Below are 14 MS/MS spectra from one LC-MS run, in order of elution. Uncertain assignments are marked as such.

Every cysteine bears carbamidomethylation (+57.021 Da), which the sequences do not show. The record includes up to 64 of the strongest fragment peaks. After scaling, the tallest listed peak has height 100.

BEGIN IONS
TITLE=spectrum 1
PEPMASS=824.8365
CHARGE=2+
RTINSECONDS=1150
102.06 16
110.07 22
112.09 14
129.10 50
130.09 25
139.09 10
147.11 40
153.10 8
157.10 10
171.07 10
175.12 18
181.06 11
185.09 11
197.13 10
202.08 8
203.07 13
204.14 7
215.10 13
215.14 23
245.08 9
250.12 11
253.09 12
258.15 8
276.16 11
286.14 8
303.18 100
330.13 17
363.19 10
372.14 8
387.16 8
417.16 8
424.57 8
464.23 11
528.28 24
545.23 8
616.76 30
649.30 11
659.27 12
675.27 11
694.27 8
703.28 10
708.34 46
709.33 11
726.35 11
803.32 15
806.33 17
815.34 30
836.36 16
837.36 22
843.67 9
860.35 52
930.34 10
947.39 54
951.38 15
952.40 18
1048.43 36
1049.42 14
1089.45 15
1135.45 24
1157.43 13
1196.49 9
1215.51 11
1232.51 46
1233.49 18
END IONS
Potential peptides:
1. VDDSPSTSGGSSD[-18.0106]GDQR, probability 40%
2. VDDSPSTSGGSSDGD[-18.0106]QR, probability 35%
3. VDDSPSTSGGSS[-18.0106]DGDQR, probability 10%
These differ only in where the modification sits.
Peak identities (first sequence): y1 175.12 | y2 303.18 | y6 659.27 | y8 803.32 | y9 860.35 | y10 947.39 | y11 1048.43 | y12 1135.45 | y13 1232.51 | y13++ 616.76 | b2 215.10 | b3 330.13 | b4 417.16 | y10-NH3 930.34 | internal SGG 202.08 | internal PST 286.14 | imm(R-NH3) 112.09

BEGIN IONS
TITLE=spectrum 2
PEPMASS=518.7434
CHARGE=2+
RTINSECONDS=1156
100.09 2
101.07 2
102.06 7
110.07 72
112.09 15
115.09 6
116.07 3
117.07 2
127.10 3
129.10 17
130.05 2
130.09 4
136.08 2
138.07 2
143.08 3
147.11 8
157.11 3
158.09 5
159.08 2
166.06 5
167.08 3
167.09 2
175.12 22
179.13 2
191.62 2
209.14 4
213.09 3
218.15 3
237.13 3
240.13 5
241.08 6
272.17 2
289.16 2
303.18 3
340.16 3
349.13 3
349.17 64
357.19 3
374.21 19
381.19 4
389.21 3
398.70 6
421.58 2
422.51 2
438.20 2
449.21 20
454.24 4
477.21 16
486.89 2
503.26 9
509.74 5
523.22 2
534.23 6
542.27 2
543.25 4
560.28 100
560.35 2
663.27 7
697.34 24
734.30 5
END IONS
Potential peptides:
1. EE[-18.0106]VHGEAQR, probability 55%
2. E[-18.0106]EVHGEAQR, probability 35%
These differ only in where the modification sits.
Peak identities (first sequence): y1 175.12 | y2 303.18 | y3 374.21 | y4 503.26 | y5 560.28 | y6 697.34 | y6++ 349.17 | y7++ 398.70 | b2 241.08 | b4 477.21 | b5 534.23 | b6 663.27 | b7 734.30 | y1-H2O 157.11 | y1-NH3 158.09 | y3-NH3 357.19 | y5-H2O 542.27 | y5-NH3 543.25 | y6-H2O++ 340.16 | a1 102.06 | a2 213.09 | a4 449.21 | p-H2O++ 509.74 | internal VH-CO 209.14 | internal VH 237.13 | imm(Q) 101.07 | imm(H) 110.07 | imm(R-NH3) 112.09

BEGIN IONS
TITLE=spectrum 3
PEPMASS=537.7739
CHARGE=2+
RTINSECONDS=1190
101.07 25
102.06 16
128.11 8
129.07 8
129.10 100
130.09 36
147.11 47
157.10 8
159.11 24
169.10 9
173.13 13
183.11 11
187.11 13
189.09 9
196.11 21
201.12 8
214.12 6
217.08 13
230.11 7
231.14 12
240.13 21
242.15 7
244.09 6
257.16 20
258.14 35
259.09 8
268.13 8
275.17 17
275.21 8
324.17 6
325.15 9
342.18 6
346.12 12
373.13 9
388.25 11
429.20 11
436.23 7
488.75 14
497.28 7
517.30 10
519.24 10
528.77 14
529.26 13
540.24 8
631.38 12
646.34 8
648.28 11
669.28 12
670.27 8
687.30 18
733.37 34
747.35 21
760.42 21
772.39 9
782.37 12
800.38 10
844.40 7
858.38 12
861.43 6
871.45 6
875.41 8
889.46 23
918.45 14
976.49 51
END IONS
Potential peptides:
1. [+27.9949]-KGQSEEIQK, probability 90%
Peak identities: y1 147.11 | y2 275.17 | y3 388.25 | y4 517.30 | y5 646.34 | y6 733.37 | y7 861.43 | y8 918.45 | b1 157.10 | b2 214.12 | b3 342.18 | b4 429.20 | b6 687.30 | b7 800.38 | y1-NH3 130.09 | y2-H2O 257.16 | y2-NH3 258.14 | y7-NH3 844.40 | b2-H2O 196.11 | b3-H2O 324.17 | b3-NH3 325.15 | b5-H2O 540.24 | b6-H2O 669.28 | b6-NH3 670.27 | b7-H2O 782.37 | a1 129.10 | a7 772.39 | p-H2O++ 528.77 | p-NH3++ 529.26 | internal SE-CO 189.09 | internal SE 217.08 | internal IQ 242.15 | internal EE 259.09 | internal SEE 346.12 | imm(Q) 101.07 | imm(E) 102.06

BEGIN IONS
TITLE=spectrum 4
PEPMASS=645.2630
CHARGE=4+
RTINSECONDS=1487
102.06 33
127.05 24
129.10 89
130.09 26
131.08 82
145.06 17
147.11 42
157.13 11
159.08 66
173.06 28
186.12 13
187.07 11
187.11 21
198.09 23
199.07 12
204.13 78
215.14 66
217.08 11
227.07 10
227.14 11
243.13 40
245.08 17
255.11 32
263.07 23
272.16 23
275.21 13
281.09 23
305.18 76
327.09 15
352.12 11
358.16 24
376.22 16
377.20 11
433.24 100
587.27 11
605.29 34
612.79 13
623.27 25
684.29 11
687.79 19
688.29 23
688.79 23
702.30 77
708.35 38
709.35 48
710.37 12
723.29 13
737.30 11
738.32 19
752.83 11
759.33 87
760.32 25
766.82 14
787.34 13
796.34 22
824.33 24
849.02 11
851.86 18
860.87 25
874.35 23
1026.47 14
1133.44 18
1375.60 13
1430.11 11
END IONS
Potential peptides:
1. SALEDKERDEDDEDGDGD[-18.0106]GDGATGK, probability 80%
2. something unlisted, probability 20%
Peak identities: y1 147.11 | y2 204.13 | y3 305.18 | y4 376.22 | y5 433.24 | y7 605.29 | y8 702.30 | y9 759.33 | y10 874.35 | b2 159.08 | b3 272.16 | b10++ 587.27 | b13++ 766.82 | b14++ 824.33 | y1-H2O 129.10 | y1-NH3 130.09 | y2-H2O 186.12 | y2-NH3 187.11 | y8-H2O 684.29 | a2 131.08 | internal DG-CO 145.06 | internal DG 173.06 | internal LE-CO 215.14 | internal ED-CO 217.08 | internal ED-H2O 227.07 | internal LE 243.13 | internal ED 245.08 | internal GDGD[-18.0106] 327.09 | internal LED 358.16 | imm(E) 102.06

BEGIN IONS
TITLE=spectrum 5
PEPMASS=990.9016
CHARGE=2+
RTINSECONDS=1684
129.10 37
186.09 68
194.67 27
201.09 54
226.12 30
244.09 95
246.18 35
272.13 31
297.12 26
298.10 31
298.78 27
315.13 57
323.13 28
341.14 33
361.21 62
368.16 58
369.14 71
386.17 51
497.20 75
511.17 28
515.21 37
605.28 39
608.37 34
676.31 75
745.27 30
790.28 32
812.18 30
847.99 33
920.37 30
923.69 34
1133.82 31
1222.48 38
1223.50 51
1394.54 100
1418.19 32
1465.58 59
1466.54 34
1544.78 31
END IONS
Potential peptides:
1. EAANEAGDSSQDEAEDDVK via the M+1 peak, probability 99%
Peak identities: y2 246.18 | y3 361.21 | y5 605.28 | y6 676.31 | y8 920.37 | y11 1222.48 | y13 1394.54 | y14 1465.58 | b2 201.09 | b3 272.13 | b4 386.17 | b5 515.21 | y1-H2O 129.10 | b4-H2O 368.16 | b4-NH3 369.14 | b5-H2O 497.20 | internal AN 186.09 | internal NE 244.09 | internal ANE-H2O 297.12 | internal ANE 315.13

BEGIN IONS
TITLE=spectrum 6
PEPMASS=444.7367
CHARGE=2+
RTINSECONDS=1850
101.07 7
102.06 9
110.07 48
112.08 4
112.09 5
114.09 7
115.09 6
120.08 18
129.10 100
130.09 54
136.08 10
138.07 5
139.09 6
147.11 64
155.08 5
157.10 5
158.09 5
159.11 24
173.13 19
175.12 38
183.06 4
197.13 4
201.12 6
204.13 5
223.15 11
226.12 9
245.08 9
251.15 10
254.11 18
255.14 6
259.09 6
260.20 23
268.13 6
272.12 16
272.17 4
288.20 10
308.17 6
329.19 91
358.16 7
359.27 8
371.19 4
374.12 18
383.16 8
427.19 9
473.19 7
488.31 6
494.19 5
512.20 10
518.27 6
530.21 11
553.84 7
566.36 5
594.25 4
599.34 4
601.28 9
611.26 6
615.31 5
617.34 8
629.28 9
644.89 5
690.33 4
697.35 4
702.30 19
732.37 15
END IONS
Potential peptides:
1. [+27.9949]-KDEEVLK, probability 90%
Peak identities: y1 147.11 | y2 260.20 | y3 359.27 | y4 488.31 | y5 617.34 | y6 732.37 | b1 157.10 | b2 272.12 | b4 530.21 | b5 629.28 | y1-NH3 130.09 | y5-H2O 599.34 | b2-H2O 254.11 | b3-H2O 383.16 | b4-H2O 512.20 | b5-H2O 611.26 | a1 129.10 | a5 601.28 | internal DE 245.08 | internal EE 259.09 | internal EEV 358.16 | internal DEE 374.12 | internal DEEV 473.19 | imm(E) 102.06

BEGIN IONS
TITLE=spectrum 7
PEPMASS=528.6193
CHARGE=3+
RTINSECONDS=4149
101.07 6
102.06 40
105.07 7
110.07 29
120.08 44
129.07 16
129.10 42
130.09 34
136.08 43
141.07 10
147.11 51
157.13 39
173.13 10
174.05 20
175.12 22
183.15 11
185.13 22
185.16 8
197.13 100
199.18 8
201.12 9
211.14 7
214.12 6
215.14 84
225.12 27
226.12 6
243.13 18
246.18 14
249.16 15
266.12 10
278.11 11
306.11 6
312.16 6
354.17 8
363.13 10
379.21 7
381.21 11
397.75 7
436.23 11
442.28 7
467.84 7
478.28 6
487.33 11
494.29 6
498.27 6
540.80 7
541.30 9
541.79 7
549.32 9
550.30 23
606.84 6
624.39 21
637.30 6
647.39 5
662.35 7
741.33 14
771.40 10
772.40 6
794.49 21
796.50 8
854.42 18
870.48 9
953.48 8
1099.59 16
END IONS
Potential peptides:
1. ELEISW[+31.9898]GLHQIVK, probability 90%
Peak identities: y1 147.11 | y2 246.18 | y4 487.33 | y5 624.39 | y7 794.49 | y7++ 397.75 | y9 1099.59 | y9++ 550.30 | y10++ 606.84 | b2 243.13 | y1-H2O 129.10 | y1-NH3 130.09 | y8-NH3++ 498.27 | y9-H2O++ 541.30 | y9-NH3++ 541.79 | y11-H2O++ 662.35 | b2-H2O 225.12 | b3-H2O 354.17 | a1 102.06 | a2 215.14 | internal IS-CO 173.13 | internal IS 201.12 | internal HQ 266.12 | internal SW[+31.9898]-CO 278.11 | internal SW[+31.9898] 306.11 | internal SW[+31.9898]G 363.13 | internal LHQ 379.21 | internal GLHQ 436.23 | internal HQIV 478.28 | imm(Q) 101.07 | imm(H) 110.07

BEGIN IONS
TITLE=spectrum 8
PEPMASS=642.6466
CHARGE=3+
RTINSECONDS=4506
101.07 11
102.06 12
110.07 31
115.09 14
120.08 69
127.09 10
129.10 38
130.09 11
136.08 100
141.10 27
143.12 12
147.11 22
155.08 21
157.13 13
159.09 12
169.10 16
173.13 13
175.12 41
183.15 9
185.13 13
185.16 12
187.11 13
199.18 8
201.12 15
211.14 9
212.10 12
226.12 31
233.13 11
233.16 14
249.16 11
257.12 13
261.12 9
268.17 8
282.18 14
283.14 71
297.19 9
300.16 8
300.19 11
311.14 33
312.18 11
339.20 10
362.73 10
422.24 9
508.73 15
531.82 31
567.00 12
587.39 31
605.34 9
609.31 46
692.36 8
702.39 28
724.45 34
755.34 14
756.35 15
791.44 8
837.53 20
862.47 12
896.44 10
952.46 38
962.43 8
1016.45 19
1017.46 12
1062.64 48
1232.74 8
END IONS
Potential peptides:
1. YFLSVLADPYM[+15.9949]PAEHR via the M+1 peak, probability 65%
2. something unlisted, probability 35%
Peak identities: y1 175.12 | y2 312.18 | y5 609.31 | y6 756.35 | y8 1016.45 | y8++ 508.73 | b2 311.14 | y8-CH4SO 952.46 | a2 283.14 | internal LSV-H2O 282.18 | internal LAD 300.16 | internal LSV 300.19 | imm(E) 102.06 | imm(H) 110.07 | imm(F) 120.08 | imm(Y) 136.08

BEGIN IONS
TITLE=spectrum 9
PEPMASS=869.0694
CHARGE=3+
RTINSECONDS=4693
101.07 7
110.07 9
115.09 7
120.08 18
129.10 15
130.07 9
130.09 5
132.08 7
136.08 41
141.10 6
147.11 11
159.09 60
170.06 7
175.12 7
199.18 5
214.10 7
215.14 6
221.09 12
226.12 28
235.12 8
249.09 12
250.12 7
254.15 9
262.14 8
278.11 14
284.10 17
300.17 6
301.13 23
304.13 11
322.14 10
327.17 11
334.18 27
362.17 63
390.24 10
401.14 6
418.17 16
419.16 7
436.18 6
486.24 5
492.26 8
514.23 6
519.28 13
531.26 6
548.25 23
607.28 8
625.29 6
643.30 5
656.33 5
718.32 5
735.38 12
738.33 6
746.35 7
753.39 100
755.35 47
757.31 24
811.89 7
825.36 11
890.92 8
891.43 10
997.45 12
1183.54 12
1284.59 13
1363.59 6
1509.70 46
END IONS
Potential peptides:
1. [+27.9949]-GYIWNYGTLPQTWEDPHEKDK, probability 85%
2. something unlisted, probability 15%
Peak identities: y1 147.11 | y2 262.14 | y3 390.24 | y4 519.28 | y5 656.33 | y6 753.39 | y8 997.45 | y9 1183.54 | y10 1284.59 | y12 1509.70 | y12++ 755.35 | y13++ 811.89 | b2 249.09 | b3 362.17 | b4 548.25 | b6 825.36 | y1-H2O 129.10 | y1-NH3 130.09 | y6-H2O 735.38 | y12-H2O++ 746.35 | a2 221.09 | a3 334.18 | internal TL 215.14 | internal PQ 226.12 | internal PH 235.12 | internal NY-CO 250.12 | internal NY 278.11 | internal IW 300.17 | internal WN 301.13 | internal YGT-H2O 304.13 | internal YGT 322.14 | internal PQT 327.17 | internal NYGT 436.18 | internal PHEK 492.26 | internal PHEKD 607.28 | internal PQTWED 757.31 | imm(Q) 101.07 | imm(H) 110.07 | imm(Y) 136.08 | imm(W) 159.09

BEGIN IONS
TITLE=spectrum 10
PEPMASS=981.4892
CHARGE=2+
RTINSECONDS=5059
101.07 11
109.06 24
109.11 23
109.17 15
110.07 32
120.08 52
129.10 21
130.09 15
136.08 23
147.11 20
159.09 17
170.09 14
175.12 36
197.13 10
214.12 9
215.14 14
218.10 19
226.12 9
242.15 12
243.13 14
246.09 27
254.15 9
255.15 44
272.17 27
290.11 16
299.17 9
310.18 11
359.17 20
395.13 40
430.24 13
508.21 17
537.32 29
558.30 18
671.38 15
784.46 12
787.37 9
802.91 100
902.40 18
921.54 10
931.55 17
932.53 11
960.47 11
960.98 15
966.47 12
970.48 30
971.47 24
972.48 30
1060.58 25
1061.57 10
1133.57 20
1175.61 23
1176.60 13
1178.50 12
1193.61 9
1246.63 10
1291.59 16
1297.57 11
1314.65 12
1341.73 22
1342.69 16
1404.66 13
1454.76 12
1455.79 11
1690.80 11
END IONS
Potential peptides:
1. [+27.9949]-TLDSWRDEFLIQASPR, probability 65%
2. something unlisted, probability 35%
Peak identities: y1 175.12 | y2 272.17 | y4 430.24 | y5 558.30 | y6 671.38 | y7 784.46 | y8 931.55 | y9 1060.58 | y10 1175.61 | y13++ 802.91 | b2 243.13 | b6 787.37 | b7 902.40 | b9 1178.50 | b10 1291.59 | b11 1404.66 | b14 1690.80 | y2-NH3 255.15 | a2 215.14 | p-H2O++ 972.48 | internal IQ 242.15 | imm(Q) 101.07 | imm(F) 120.08 | imm(W) 159.09

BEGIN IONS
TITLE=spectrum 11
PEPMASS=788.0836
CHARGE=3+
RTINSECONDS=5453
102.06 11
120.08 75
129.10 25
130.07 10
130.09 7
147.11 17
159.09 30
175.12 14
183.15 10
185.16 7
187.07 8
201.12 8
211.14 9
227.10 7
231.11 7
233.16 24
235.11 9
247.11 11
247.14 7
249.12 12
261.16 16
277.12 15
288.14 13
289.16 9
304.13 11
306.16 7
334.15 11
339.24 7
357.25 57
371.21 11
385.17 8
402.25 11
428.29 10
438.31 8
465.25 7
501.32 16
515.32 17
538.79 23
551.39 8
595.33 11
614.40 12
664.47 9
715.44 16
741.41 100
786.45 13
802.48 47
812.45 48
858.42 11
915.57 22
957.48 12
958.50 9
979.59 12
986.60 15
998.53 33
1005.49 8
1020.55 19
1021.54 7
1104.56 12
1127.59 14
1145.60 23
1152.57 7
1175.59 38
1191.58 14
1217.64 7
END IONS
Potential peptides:
1. [+27.9949]-ESKKEDLVFIFWAPESAPLK, probability 45%
2. ESKK[+27.9949]EDLVFIFWAPESAPLK, probability 10%
3. ESK[+27.9949]KEDLVFIFWAPESAPLK, probability 10%
4. ES[+27.9949]KKEDLVFIFWAPESAPLK, probability 5%
5. something unlisted, probability 30%
These differ only in where the modification sits.
Peak identities (first sequence): y1 147.11 | y3 357.25 | y4 428.29 | y5 515.32 | y7 741.41 | y7++ 371.21 | y8 812.45 | y9 998.53 | y10 1145.60 | b7 858.42 | b8 957.48 | b9 1104.56 | b10 1217.64 | y1-H2O 129.10 | y1-NH3 130.09 | y3-H2O 339.24 | y10-H2O 1127.59 | internal PL-CO 183.15 | internal PL 211.14 | internal PE 227.10 | internal FI-CO 233.16 | internal VF 247.14 | internal FI 261.16 | internal FW-CO 306.16 | internal FW 334.15 | internal APES 385.17 | imm(E) 102.06 | imm(F) 120.08 | imm(W) 159.09

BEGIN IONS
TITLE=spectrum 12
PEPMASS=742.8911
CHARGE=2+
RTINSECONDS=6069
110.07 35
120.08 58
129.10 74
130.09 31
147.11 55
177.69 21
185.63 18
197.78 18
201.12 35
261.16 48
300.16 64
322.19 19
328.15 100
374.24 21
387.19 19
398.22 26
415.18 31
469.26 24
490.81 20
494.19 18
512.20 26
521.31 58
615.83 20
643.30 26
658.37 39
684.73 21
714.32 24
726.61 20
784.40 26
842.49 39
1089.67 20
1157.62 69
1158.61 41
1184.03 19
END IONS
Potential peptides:
1. [+27.9949]-DALSDLALHFLNK, probability 85%
2. something unlisted, probability 15%
Peak identities: y1 147.11 | y2 261.16 | y3 374.24 | y4 521.31 | y5 658.37 | y7 842.49 | y10 1157.62 | b3 328.15 | b4 415.18 | b6 643.30 | b7 714.32 | y1-H2O 129.10 | y1-NH3 130.09 | b5-H2O 512.20 | a3 300.16 | a4 387.19 | internal LS 201.12 | internal ALH 322.19 | internal LHF 398.22 | internal ALHF 469.26 | imm(H) 110.07 | imm(F) 120.08

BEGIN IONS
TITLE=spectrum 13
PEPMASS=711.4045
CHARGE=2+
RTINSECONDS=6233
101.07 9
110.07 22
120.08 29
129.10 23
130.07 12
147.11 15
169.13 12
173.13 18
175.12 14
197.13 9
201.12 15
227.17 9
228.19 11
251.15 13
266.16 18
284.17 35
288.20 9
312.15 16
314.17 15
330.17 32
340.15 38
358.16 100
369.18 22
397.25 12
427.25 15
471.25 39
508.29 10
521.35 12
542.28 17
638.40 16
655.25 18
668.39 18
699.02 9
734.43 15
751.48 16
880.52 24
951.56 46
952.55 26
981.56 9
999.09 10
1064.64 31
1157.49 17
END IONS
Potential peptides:
1. [+27.9949]-DTILAELLQIHK, probability 90%
Peak identities: y1 147.11 | y2 284.17 | y3 397.25 | y5 638.40 | y6 751.48 | y7 880.52 | y8 951.56 | y9 1064.64 | b3 358.16 | b4 471.25 | b5 542.28 | y1-H2O 129.10 | y2-H2O 266.16 | y4-NH3 508.29 | b3-H2O 340.15 | a3 330.17 | internal IL 227.17 | internal IH 251.15 | internal LAE 314.17 | internal ILAE 427.25 | imm(Q) 101.07 | imm(H) 110.07

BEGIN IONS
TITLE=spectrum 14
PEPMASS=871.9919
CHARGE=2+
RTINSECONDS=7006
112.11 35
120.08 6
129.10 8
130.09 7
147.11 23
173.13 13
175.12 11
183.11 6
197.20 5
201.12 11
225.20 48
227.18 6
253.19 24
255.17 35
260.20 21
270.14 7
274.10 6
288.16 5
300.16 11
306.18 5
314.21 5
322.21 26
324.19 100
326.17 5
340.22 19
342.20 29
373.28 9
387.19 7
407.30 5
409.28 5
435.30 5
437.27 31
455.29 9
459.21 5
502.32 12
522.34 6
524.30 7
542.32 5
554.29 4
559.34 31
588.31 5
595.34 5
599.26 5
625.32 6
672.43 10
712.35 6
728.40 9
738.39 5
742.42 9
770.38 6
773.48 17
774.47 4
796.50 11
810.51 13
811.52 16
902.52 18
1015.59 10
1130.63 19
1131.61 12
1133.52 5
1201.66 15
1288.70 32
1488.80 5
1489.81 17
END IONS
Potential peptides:
1. [+27.9949]-ILSISADIETIGEILK, probability 85%
2. something unlisted, probability 15%
Peak identities: y1 147.11 | y2 260.20 | y3 373.28 | y4 502.32 | y5 559.34 | y6 672.43 | y7 773.48 | y8 902.52 | y9 1015.59 | y10 1130.63 | y11 1201.66 | y12 1288.70 | y14 1488.80 | b2 255.17 | b3 342.20 | b4 455.29 | b5 542.32 | b7 728.40 | y1-H2O 129.10 | y1-NH3 130.09 | b3-H2O 324.19 | b4-H2O 437.27 | b5-H2O 524.30 | b6-H2O 595.34 | a2 227.18 | a3 314.21 | internal LS-CO 173.13 | internal LS-H2O 183.11 | internal LS 201.12 | internal SIS-H2O 270.14 | internal SAD 274.10 | internal SIS 288.16 | internal ADI 300.16 | internal ISAD 387.19 | internal DIET 459.21

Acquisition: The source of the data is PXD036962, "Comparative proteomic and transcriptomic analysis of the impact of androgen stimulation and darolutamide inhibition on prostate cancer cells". The sample is from Homo sapiens. Recorded for this sample: strain: VCaP; material: prostate cancer cell line. The digest was prepared with trypsin. How were the spectra acquired? On Q Exactive Plus, using HCD.